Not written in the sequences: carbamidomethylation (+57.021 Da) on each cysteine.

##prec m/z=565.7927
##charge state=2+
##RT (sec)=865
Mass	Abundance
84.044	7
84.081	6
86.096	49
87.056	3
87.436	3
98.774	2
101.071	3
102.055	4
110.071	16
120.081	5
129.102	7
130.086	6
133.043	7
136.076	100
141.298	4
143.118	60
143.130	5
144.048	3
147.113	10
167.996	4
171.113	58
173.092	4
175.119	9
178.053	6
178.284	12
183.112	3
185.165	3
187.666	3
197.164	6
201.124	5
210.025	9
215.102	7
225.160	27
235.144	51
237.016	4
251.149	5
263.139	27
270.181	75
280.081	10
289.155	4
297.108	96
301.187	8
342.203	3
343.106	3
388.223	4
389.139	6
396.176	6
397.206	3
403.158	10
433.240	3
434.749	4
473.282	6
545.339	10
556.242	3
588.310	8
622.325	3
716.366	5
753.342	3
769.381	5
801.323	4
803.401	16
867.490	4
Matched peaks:
* 86.096 = imm(L/I)
* 803.401 = y7
* 175.119 = y1
* 588.310 = y5
* 215.102 = b2
* 84.044 = imm(Q-NH3)
* 473.282 = y4
* 716.366 = y6
* 101.071 = imm(Q)
* 87.056 = imm(N)
* 397.206 = b4-H2O
Top candidate: VDISQDNALR
Confidence in the match: 90%
Mods: none
Formula: C46H79N15O18
Error: -1.7 ppm
Matched intensity: 14%
Protein match: SH3 domain-binding glutamic acid-rich-like protein 3 (SH3BGRL3, Q9H299)
Species: Homo sapiens
Neutral mass: 1129.571 Da
Specificity: one end was not made by the enzyme
Order not fixed by the main ion series: V1-D2, N7-L9

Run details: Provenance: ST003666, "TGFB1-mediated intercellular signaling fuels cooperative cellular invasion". The sample was taken from Homo sapiens. The sample: material: conditioned medium; strain: follower subpopulation. enzyme=trypsin. Which instrument and fragmentation? Thermo Orbitrap Fusion Lumos Tribrid and HCD.